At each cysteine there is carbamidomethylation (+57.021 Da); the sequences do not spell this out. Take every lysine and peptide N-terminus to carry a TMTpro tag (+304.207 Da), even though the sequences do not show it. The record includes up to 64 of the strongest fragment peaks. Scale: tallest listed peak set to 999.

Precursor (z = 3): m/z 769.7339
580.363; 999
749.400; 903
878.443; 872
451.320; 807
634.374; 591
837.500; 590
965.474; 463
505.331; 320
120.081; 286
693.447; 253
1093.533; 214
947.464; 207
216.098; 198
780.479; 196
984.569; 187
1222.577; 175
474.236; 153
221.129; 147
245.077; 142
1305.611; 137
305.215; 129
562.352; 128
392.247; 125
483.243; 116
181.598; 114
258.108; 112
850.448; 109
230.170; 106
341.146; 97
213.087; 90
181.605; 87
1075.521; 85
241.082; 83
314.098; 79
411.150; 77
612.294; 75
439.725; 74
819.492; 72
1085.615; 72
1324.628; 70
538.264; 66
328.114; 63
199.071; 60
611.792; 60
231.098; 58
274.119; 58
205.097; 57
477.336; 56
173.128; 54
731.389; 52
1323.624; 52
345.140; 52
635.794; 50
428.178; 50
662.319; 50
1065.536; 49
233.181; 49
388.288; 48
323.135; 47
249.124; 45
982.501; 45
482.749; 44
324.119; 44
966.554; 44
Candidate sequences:
#1 SLEDESQETFGSLEK	0.99
Theoretical neutral mass: 2306.1775 Da
Error: +1.0 ppm
Intensity explained: 83%
Cleavages seen: 14 of 14
Source protein: Nestin (Nes, Q6P5H2)
Species: Mus musculus
Identified fragments:
- 451.320: y1
- 580.363: y2
- 693.447: y3
- 780.479: y4
- 837.500: y5
- 984.569: y6
- 1085.615: y7
- 392.247: b1
- 505.331: b2
- 634.374: b3
- 749.400: b4
- 878.443: b5
- 965.474: b6
- 1093.533: b7
- 1222.577: b8
- 1323.624: b9
- 562.352: y2-H2O
- 819.492: y5-H2O
- 966.554: y6-H2O
- 731.389: b4-H2O
- 947.464: b6-H2O
- 1075.521: b7-H2O
- 1305.611: b9-H2O
- 477.336: a2
- 850.448: a5
- 1065.536: a7
- 205.097: internal-FG
- 213.087: internal-ET-H2O
- 216.098: internal-SQ
- 221.129: internal-TF-CO
- 231.098: internal-ET
- 245.077: internal-ED
- 249.124: internal-TF
- 258.108: internal-QE
- 345.140: internal-ESQ
- 120.081: immonium F
- 305.215: intact tag
- 1324.628: b9 iso1

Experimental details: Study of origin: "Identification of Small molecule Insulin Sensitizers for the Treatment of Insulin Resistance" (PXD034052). The sample analysed here came from Mus musculus. Experimental condition: multiplex: pooled TMTpro-16plex channels of mixed experimental conditions. Digestion enzyme: trypsin. Spectra were acquired by HCD fragmentation; the instrument was Orbitrap Eclipse.